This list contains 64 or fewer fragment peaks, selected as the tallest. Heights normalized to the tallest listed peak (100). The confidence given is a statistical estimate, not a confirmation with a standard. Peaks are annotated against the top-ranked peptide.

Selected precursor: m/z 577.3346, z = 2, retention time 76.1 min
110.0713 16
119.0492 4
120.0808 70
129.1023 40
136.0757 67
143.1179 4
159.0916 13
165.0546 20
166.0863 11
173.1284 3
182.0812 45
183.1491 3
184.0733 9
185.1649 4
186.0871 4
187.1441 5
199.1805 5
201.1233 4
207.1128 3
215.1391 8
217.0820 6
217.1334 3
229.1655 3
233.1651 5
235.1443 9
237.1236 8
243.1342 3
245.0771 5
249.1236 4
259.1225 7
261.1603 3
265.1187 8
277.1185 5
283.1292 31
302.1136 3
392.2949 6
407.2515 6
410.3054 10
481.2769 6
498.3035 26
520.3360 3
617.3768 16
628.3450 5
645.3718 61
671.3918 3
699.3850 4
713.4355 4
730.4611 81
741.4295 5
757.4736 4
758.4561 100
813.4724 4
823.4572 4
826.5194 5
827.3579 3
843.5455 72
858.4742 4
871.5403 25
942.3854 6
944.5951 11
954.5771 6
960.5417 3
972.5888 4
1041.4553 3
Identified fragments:
| m/z | ion |
|---|---|
| 120.0808 | F immonium |
| 136.0757 | Y immonium |
| 182.0812 | y1 |
| 187.1441 | int. IT-CO |
| 215.1391 | int. IT |
| 233.1651 | int. FL-CO |
| 249.1236 | int. EF-CO |
| 261.1603 | int. FL |
| 265.1187 | y2-H2O |
| 277.1185 | int. EF |
| 283.1292 | y2 |
| 481.2769 | b4-NH3 |
| 498.3035 | b4 |
| 617.3768 | a5 |
| 628.3450 | b5-NH3 |
| 645.3718 | b5 |
| 730.4611 | a6 |
| 741.4295 | b6-NH3 |
| 758.4561 | b6 |
| 843.5455 | a7 |
| 871.5403 | b7 |
| 944.5951 | a8 |
| 954.5771 | b8-H2O |
| 972.5888 | b8 |
Assignment: RLVEFLITY [firm]
Chemical formula: C56H88N12O14 | Matched intensity: 72% | Cleavages seen: 5 of 8 | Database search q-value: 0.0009 | Protein: Rho GTPase-activating protein 29 (ARHGAP29, Q52LW3) | Order not fixed by the main ion series: R1-E4

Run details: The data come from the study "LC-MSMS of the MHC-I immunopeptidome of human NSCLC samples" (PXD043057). Source organism: Homo sapiens. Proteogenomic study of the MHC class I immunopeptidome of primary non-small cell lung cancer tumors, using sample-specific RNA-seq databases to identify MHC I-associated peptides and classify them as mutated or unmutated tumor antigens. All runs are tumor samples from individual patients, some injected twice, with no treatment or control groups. Recorded for this sample: material: lung tumor tissue; clinical group: non-small cell lung carcinoma; extract: MHC class I immunoprecipitation (W6/32), eluted peptides. The spectra come from peptides that were not subjected to protease digestion. The instrument was orbitrap.